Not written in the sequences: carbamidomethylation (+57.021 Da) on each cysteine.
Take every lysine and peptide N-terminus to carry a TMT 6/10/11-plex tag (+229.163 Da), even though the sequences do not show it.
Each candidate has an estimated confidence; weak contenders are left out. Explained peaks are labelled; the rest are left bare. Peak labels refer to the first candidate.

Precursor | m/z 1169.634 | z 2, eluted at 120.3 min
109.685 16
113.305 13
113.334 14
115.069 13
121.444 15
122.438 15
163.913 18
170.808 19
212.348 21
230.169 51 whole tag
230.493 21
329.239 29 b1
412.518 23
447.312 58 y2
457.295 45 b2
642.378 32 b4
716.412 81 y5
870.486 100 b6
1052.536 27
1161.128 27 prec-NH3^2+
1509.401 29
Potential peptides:
  VQANLDAPDINIEGPDAK: highly likely, 90%
Modified residues: only the fixed ones; Monoisotopic mass: 2337.2582 Da; Cleavages seen: 6 of 17; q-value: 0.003; Organism: Felis catus

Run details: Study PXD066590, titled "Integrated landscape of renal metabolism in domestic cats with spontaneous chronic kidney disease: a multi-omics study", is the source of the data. The sample material stems from Felis catus. Sample conditions: material: kidney cortex. Digestion: trypsin. For these measurements the instrument was Orbitrap Fusion Lumos.